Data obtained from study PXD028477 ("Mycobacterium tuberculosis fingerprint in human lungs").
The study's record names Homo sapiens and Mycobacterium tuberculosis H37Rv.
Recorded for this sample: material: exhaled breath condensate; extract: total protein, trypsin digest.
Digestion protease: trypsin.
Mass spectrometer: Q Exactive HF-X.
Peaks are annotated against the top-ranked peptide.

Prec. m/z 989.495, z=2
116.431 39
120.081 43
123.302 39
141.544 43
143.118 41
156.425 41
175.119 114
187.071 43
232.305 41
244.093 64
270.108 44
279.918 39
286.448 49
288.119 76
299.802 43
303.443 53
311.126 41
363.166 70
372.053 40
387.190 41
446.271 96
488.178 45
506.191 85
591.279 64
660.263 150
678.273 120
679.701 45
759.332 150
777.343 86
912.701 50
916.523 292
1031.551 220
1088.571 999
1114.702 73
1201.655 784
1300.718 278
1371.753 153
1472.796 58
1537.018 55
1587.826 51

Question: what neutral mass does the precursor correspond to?
The neutral mass is 1976.975 Da, from (m/z − 1.00728) × 2.

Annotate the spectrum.
175.119  y1 +R
446.271  y4 +TAV
916.523  y9
1031.551  y10 +D
1088.571  y11 +G
1201.655  y12 +I
1300.718  y13 +V
1371.753  y14 +A
1472.796  y15 +T
1587.826  y16 +D
187.071  b2 +GE
244.093  b3 +G
506.191  b5 +FD
678.273  b7 +TA
777.343  b8 +V
488.178  b5-H2O
660.263  b7-H2O
759.332  b8-H2O
270.108  int(DTA-H2O)
288.119  int(DTA)
387.190  int(DTAV)
120.081  immonium F

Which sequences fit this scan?
GEGFDTAVIGDGTQALTAVR
Confidence: confident

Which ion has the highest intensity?
Assignment for m/z 1088.571: y11, i.e. the last 11 residues (GDGTQALTAVR), charge 1+.